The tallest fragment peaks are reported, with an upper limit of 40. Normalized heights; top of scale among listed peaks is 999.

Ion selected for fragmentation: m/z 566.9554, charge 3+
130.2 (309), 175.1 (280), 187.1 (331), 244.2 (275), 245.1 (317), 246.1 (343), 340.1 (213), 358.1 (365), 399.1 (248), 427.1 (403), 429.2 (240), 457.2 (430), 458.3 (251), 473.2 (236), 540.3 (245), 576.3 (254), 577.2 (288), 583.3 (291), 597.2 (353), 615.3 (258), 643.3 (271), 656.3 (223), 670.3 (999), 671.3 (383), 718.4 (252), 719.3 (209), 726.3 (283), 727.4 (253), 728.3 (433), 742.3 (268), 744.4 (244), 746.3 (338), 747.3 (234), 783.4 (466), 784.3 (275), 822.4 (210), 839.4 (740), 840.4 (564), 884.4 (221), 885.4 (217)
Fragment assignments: 244.2 y2+, 583.3 y5+, 670.3 y6+, 783.4 y7+, 884.4 y8+, 245.1 b2+, 358.1 b3+, 457.2 b4+, 643.3 b5+, 744.4 b6+, 340.1 b3-H2O+, 726.3 b6-H2O+, 399.1 b7-H2O++, 429.2 a4+, 615.3 a5+, 728.3 b13++ or y13++, 784.3 y7+ isotope
Plausible peptides: {"PM[Oxidation]IVWTATLSSDHPK": "99%"}
Mods: oxidation on M2; Chemical formula: C76H119N19O23S; Calculated mass: 1697.8447 Da; Precursor mass error: -0.2 ppm; Matched intensity: 45%; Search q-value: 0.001; Organism: Trichodesmium erythraeum; Measured neutral mass: 1697.844 Da; Order not shown by the fragments: P1-M2, S11-H13, P14-K15

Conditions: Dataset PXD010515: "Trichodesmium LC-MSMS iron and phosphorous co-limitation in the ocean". The material is from Trichodesmium erythraeum IMS101. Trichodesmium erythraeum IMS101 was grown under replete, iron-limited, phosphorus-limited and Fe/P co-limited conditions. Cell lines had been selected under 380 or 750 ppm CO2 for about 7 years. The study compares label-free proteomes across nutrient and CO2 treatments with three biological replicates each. Conditions of this sample: strain: IMS101. Protease used: trypsin. Instrument: Orbitrap Fusion. Fragments were measured at unit resolution, so match them within 0.5 m/z.